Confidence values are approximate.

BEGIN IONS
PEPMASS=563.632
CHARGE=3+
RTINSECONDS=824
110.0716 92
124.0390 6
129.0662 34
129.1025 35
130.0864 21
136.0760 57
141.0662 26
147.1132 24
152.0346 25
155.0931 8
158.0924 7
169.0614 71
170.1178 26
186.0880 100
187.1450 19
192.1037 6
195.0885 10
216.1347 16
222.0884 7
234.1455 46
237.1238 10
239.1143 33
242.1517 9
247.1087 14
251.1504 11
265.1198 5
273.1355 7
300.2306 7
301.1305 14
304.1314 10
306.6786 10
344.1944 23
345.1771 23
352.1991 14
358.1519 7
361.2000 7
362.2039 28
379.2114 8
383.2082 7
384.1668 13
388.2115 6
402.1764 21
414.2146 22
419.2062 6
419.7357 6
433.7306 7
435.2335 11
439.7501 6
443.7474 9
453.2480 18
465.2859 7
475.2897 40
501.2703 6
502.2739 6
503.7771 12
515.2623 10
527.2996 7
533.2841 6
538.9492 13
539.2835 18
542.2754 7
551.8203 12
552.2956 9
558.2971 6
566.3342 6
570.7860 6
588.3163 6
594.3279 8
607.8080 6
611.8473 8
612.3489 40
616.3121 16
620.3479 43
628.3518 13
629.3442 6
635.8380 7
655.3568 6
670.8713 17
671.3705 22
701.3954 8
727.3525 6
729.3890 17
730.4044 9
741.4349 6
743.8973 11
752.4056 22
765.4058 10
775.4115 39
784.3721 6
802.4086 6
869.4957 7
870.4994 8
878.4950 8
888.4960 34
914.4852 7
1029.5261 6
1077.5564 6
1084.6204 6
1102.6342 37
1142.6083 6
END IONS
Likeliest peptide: GQYTHK(+86.04)IYHLQSK
Assignment confidence: 90%
Alternatives: none found
PTMs: hydroxyisobutyrylation on K6; Explained intensity: 71%; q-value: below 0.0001; Species: Mus musculus; Observed mass: 1687.874 Da; Order taken from the database: G1-Q2
Peaks accounted for:
110.0716,H immonium
129.1025,y1-H2O
130.0864,y1-NH3
136.0760,Y immonium
147.1132,y1
158.0924,a2
169.0614,b2-NH3
186.0880,b2
216.1347,y2-H2O
234.1455,y2
237.1238,internal YT-CO
239.1143,internal TH
242.1517,internal LQ
247.1087,internal YT-H2O
251.1504,internal HL
265.1198,internal YT
273.1355,internal YH-CO
301.1305,internal YH
306.6786,y5++
344.1944,y3-H2O
345.1771,y3-NH3
352.1991,internal HK(+86.04)
362.2039,y3
379.2114,internal HLQ
384.1668,internal YTH-H2O
388.2115,y6++
402.1764,internal YTH
414.2146,internal IYH
435.2335,internal THK(+86.04)-H2O
453.2480,internal THK(+86.04)
465.2859,internal HK(+86.04)I
475.2897,y4
527.2996,internal IYHL
542.2754,internal YHLQ
551.8203,y8++
566.3342,internal THK(+86.04)I
607.8080,b9++
612.3489,y5
616.3121,internal YTHK(+86.04)
620.3479,y9++
628.3518,internal HK(+86.04)IY
670.8713,y10++
671.3705,y10++ isotope
743.8973,y11-NH3++
752.4056,y11++
775.4115,y6
784.3721,b6-NH3
888.4960,y7
914.4852,b7
1084.6204,y8-H2O
1102.6342,y8

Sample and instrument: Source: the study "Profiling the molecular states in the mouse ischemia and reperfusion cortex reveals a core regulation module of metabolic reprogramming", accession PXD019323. The biological material was derived from Mus musculus. Digested with trypsin. Instrument: Q Exactive Plus; fragmentation: HCD.